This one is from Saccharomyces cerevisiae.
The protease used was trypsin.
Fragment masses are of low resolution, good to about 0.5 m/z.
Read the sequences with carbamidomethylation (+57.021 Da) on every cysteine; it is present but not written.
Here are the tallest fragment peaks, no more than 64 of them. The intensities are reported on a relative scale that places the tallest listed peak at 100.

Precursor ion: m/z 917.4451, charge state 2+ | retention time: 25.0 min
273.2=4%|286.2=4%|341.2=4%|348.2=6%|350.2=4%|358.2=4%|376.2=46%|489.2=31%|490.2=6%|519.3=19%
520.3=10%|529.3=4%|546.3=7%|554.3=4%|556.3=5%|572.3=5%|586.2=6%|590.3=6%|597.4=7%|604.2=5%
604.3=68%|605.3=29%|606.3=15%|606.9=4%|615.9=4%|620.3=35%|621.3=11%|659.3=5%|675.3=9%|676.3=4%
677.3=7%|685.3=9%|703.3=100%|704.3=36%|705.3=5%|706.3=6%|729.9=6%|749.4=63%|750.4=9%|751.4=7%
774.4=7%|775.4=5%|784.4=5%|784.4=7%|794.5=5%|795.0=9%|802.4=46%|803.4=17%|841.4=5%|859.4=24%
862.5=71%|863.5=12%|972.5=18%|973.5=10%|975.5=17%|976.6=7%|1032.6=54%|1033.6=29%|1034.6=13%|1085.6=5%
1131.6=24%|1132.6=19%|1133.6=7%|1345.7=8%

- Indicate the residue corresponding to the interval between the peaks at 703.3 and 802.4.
  Observed 99.1, residue mass 99.1, matched to valine (V).

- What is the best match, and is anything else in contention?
  DMELDVVGLLETDTQR
Reliability: 0.99

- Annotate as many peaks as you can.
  [(703.3, "b6"), (862.5, "y7"), (604.3, "b5"), (749.4, "y6"), (1032.6, "y9"), (376.2, "b3"), (802.4, "b7"), (704.3, "b6 isotope"), (620.3, "y5"), (489.2, "b4"), (1033.6, "y9 isotope"), (605.3, "b5 isotope"), (1131.6, "y10"), (859.4, "b8"), (1132.6, "y10 isotope"), (519.3, "y4"), (972.5, "b9"), (975.5, "y8"), (803.4, "b7 isotope"), (863.5, "y7 isotope"), (621.3, "y5 isotope"), (973.5, "b9 isotope"), (750.4, "y6 isotope"), (675.3, "a6"), (685.3, "b6-H2O"), (1345.7, "y12"), (774.4, "a7"), (976.6, "y8 isotope"), (784.4, "b7-H2O"), (348.2, "a3"), (490.2, "b4 isotope"), (586.2, "b5-H2O"), (729.9, "y13^2+"), (794.5, "y14^2+"), (841.4, "b8-H2O"), (1085.6, "b10"), (286.2, "y2-NH3"), (358.2, "b3-H2O"), (615.9, "y11^2+")]

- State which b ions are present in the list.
  b3, b4, b5, b6, b7, b8, b9 and b10.